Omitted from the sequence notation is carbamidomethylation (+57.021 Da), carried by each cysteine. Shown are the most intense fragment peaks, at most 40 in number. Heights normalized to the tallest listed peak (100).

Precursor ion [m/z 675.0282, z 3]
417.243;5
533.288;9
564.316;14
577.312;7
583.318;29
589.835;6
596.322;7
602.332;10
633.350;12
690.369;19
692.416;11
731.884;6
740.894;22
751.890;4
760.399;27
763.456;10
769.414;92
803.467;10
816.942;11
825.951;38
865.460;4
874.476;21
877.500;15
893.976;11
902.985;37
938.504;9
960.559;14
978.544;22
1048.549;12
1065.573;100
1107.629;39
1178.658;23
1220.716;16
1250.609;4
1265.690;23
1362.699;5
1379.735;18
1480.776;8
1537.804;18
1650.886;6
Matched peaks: 417.24 [y3], 564.32 [y4], 692.42 [y5], 763.46 [y6], 877.50 [y7], 978.54 [y8], 1065.57 [y9], 533.29 [y9++], 1178.66 [y10], 589.84 [y10++], 1265.69 [y11], 633.35 [y11++], 1379.74 [y12], 690.37 [y12++], 1480.78 [y13], 740.89 [y13++], 1537.80 [y14], 769.41 [y14++], 1650.89 [y15], 825.95 [y15++], 874.48 [y16++], 583.32 [y16+++], 902.99 [y17++], 938.50 [y18++], 1048.55 [y9-NH3], 1362.70 [y12-NH3], 731.88 [y13-H2O++], 760.40 [y14-H2O++], 816.94 [y15-H2O++], 865.46 [y16-H2O++], 893.98 [y17-H2O++]
Candidates:
* FAGPLGTNSISTNAKFEIR [99%]
Formula: C90H143N25O28 | Calculated monoisotopic mass: 2022.0534 Da | Precursor mass error: +4.6 ppm | Matched intensity: 85%

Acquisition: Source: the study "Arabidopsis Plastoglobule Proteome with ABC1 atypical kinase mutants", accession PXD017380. The analysed material came from Arabidopsis thaliana. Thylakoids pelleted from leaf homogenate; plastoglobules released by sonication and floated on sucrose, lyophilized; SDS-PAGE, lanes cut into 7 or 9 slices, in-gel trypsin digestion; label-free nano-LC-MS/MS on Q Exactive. Conditions of this sample: strain: Col-0; time: 2.5 weeks growth; medium: soil, 16 hour photoperiod. The proteins underwent trypsin digestion. MS/MS acquired on Q Exactive.